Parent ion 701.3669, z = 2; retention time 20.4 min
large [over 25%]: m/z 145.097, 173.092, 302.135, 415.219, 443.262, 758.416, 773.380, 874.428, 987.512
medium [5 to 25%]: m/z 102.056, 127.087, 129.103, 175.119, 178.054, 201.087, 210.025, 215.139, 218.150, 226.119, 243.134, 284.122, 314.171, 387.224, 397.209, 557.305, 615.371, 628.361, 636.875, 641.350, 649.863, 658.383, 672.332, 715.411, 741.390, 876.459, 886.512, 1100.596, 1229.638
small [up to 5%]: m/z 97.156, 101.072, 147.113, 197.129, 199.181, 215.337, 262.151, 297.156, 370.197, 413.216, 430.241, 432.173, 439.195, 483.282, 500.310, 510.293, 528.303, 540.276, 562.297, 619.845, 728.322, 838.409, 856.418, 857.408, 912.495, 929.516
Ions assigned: 147.113 [y1]; 218.150 [y2]; 443.262 [y4]; 557.305 [y5]; 672.332 [y6]; 773.380 [y7]; 874.428 [y8]; 987.512 [y9]; 1100.596 [y10]; 1229.638 [y11]; 173.092 [b2]; 302.135 [b3]; 415.219 [b4]; 528.303 [b5]; 129.103 [y1-18]; 540.276 [y5-17]; 856.418 [y8-18]; 857.408 [y8-17]; 284.122 [b3-18]; 397.209 [b4-18]; 510.293 [b5-18]; 145.097 [a2]; 387.224 [a4]; 500.310 [a5]; 197.129 [int IT-18]; 201.087 [int AE]; 215.139 [int IT]; 226.119 [int PQ]; 243.134 [int EL]; 297.156 [int PQA]; 314.171 [int AEL]; 432.173 [int TTDN]; 101.072 [imm Q]; 102.056 [imm E]
Proposed peptide: TAELITTDNPQAK
Chance of being right: 0.99
PTMs: none
Formula: C59H100N16O23
Monoisotopic mass: 1400.7147 Da
Precursor mass error: +3.2 ppm
Intensity explained: 74%
Organism: Candidatus Nitrospira
Measured neutral mass: 1400.719 Da

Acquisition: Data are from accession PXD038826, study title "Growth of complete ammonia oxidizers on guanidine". Sample organism: Candidatus Nitrospira inopinata. Protease used: trypsin. The spectra come from Q Exactive HF, and fragmentation was by HCD.